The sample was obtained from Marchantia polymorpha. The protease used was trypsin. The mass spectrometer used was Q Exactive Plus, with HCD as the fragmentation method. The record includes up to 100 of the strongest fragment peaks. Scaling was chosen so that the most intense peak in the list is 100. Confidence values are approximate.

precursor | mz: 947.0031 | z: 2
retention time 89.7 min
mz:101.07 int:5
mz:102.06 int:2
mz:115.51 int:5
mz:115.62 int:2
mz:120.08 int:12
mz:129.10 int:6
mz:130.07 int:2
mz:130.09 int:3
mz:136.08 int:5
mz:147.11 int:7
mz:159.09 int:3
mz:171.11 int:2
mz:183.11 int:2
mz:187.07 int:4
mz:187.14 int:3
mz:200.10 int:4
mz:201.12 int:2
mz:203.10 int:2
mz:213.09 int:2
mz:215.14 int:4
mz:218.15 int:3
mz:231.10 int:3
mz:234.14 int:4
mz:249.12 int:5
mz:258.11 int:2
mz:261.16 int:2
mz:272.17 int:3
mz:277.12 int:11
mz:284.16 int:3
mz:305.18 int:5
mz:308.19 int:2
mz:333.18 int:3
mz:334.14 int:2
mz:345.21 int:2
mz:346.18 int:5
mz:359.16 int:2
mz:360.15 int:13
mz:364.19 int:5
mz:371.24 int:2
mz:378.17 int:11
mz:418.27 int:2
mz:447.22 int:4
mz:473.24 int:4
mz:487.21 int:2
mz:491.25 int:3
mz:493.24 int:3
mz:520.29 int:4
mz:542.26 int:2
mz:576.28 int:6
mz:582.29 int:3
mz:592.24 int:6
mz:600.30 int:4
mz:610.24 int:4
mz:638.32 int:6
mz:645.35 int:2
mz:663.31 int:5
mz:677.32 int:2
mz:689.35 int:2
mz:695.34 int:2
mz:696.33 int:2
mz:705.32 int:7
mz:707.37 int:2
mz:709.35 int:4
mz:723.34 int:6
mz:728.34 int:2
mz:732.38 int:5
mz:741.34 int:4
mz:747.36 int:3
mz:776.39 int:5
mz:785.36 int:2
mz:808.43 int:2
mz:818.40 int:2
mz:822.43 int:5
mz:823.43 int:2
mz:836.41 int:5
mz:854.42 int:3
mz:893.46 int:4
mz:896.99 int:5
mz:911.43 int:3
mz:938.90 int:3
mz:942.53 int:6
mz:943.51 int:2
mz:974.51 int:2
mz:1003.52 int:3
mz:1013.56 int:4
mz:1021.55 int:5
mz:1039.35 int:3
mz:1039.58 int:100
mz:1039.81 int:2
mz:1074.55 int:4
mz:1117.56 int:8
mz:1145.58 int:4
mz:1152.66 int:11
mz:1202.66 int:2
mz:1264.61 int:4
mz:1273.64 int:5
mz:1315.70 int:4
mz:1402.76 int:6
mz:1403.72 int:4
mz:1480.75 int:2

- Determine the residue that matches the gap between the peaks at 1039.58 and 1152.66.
  The spacing comes out at 113.08. That corresponds to leucine or isoleucine (L/I), residue mass 113.08.

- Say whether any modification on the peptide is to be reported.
  The answer is no.

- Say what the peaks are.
  101.07 imm(Q), 102.06 imm(E), 120.08 imm(F), 129.10 y1-H2O, 130.09 y1-NH3, 136.08 imm(Y), 147.11 y1, 187.07 int. DA, 187.14 int. TL-CO, 201.12 y2-NH3, 203.10 int. ET-CO, 213.09 int. ET-H2O, 215.14 int. TL, 218.15 y2, 231.10 int. ET, 249.12 a2, 277.12 b2, 308.19 int. LPP, 346.18 int. LSY-H2O, 360.15 b3-H2O, 364.19 int. LSY, 378.17 b3, 473.24 b4-H2O, 491.25 b4, 520.29 y10++, 638.32 int. PPLSQD, 645.35 y6, 723.34 b6-H2O, 732.38 y7, 741.34 b6, 836.41 b7-H2O, 854.42 b7, 942.53 y9, 1039.58 y10, 1152.66 y11, 1402.76 y13

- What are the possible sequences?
  FETLSYLPPLSQDALAK
Probability correct: 99%
Probable co-eluting peptide: LDTNGVYGSTQSENVGAAANILSGWADK (3+), giving 333.18 y3, 576.28 y5, 600.30 b6, 663.31 y6, 776.39 y7, 1003.52 y9